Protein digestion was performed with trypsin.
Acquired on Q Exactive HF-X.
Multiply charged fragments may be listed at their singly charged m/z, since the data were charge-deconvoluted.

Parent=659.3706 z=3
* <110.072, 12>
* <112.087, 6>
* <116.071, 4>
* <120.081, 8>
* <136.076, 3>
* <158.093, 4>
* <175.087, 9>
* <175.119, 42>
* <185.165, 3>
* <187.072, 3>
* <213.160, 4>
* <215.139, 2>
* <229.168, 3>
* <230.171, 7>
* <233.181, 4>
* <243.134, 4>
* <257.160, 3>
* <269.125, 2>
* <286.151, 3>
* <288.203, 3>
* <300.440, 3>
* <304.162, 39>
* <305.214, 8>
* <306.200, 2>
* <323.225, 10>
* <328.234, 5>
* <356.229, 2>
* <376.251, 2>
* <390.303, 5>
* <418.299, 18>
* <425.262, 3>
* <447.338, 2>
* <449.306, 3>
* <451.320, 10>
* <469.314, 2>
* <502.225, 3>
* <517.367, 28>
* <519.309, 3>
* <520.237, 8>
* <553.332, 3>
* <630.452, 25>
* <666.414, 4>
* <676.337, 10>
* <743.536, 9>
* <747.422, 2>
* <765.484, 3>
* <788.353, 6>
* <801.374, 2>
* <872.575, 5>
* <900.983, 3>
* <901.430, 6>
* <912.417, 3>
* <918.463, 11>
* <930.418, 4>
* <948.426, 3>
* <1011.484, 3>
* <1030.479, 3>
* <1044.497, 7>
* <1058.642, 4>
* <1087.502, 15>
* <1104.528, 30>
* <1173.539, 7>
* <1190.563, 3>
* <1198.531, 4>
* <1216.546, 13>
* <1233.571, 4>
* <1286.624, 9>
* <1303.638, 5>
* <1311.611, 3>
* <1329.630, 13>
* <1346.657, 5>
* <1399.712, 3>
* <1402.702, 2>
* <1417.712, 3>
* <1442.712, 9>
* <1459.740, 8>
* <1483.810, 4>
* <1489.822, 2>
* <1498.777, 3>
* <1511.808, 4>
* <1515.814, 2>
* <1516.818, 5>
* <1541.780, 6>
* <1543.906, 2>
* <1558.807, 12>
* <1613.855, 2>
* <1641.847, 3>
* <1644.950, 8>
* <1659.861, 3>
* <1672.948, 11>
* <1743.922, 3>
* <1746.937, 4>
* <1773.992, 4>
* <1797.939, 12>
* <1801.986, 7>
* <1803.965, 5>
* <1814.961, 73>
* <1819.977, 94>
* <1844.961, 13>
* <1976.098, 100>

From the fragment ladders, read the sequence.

Given a precursor m/z of 659.3706 and a charge of 3+, the neutral mass equals 1975.090 Da.

The y series goes from the C-terminus, and its starting value is water plus a proton (19.018):
y1 175.119: +156.101 = R
y2 304.162: +129.043 = E
y4 520.237: +216.075 = a gap consistent with C + L/I, or D + T, or E + S
y5 676.337: +156.100 = R
y7 918.463: +242.126 = a gap consistent with E + L/I
y 1104.528: +186.065 = a gap consistent with W, or A + D, or E + G
y 1233.571: +129.043 = E
y 1346.657: +113.086 = L/I
y 1459.740: +113.083 = L/I
y 1558.807: +99.067 = V
Subtract the last y ion from the whole peptide (MH+): 417.29 = L/I with the terminal +304.21

Reading from the N-terminal end, the b series starts at a proton (1.007):
b1 418.299: +417.292 = L/I with the terminal +304.21
b2 517.367: +99.068 = V
b3 630.452: +113.085 = L/I
b4 743.536: +113.084 = L/I
b5 872.575: +129.039 = E
b 1058.642: +186.067 = a gap consistent with W, or A + D, or E + G
b 1543.906: +485.264 = a gap (residues unknown)
b 1672.948: +129.042 = E
b 1801.986: +129.038 = E
Difference between MH+ less water and the last b ion: 156.10 = R

Given the precursor mass, the b ion at 1543.906 and the y ion at 520.237 break bonds that are 87.04 apart: S

The steps fix [TMTpro]-LVLLE<gap 186.067><gap 242.126>RSEER, where a mass stands for residues that they leave open. I and L are not distinguished.

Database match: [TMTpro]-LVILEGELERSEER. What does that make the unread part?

186.067 Da is GE, whose residues add up to 186.064.
242.126 Da is LE, whose residues add up to 242.127.
Peptide mass: 1975.091 Da (calculated).

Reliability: 99%
Annotated peaks: 1976.10 p | 175.12 y1 | 304.16 y2 | 1104.53 y9 | 517.37 b2 | 630.45 b3 | 418.30 b1 | 1087.50 y9-NH3 | 1329.63 y11-NH3 | 1216.55 y10-NH3 | 1558.81 y13 | 918.46 y7 | 1672.95 b12 | 676.34 y5 | 743.54 b4 | 1442.71 y12-NH3 | 1459.74 y12 | 520.24 y4 | 305.21 intact tag | 1644.95 a12 | 1801.99 b13 | 788.35 y6-NH3 | 1541.78 y13-NH3 | 112.09 immonium R-NH3 | 901.43 y7-NH3 | 1346.66 y11 | 390.30 a1 | 872.58 b5 | 158.09 y1-NH3 | 1233.57 y10 | 1058.64 b7 | 1773.99 a13 | 1030.48 y8-NH3 | 286.15 y2-H2O | 502.23 y4-H2O | 1543.91 b11